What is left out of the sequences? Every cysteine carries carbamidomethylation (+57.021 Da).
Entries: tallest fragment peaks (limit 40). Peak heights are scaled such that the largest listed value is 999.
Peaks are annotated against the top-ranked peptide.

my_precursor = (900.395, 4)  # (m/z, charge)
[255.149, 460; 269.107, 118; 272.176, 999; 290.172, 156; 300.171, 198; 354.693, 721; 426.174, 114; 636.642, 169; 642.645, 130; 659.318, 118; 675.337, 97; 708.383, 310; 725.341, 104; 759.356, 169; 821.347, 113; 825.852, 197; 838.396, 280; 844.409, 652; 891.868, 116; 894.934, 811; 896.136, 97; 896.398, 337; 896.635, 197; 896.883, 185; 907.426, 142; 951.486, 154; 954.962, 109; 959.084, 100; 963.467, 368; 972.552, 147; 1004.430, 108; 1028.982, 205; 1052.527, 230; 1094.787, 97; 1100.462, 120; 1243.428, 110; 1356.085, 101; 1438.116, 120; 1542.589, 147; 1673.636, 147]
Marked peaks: 290.17 = y4++, 708.38 = y5+, 354.69 = y5++, 659.32 = y10++, 759.36 = y12++, 844.41 = y14++, 894.93 = y15++, 963.47 = y16++, 642.65 = y16+++, 1028.98 = y17++, 1356.09 = y22++, 1004.43 = y24+++, 1100.46 = y27+++, 300.17 = b2+, 725.34 = b6+, 1542.59 = b12+, 1673.64 = b13+, 907.43 = y7-NH3+, 272.18 = a2+, 896.14 = parent-NH3++++, 269.11 = internal MH, 426.17 = internal SSNH
Candidate: WISSNHYDCSYEMHTGLAEMYVTDERFTR
ID confidence: 90%
Next best: none
Theoretical neutral mass: 3597.5388 Da; Bond coverage: 12 of 28; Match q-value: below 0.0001; Observed mass: 3597.551 Da

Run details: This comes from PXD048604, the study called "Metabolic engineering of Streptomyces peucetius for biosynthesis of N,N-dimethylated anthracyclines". Sample from Streptomyces peucetius subsp. caesius. Digestion was done with trypsin. Fragmentation by HCD; spectra measured on Q Exactive HF.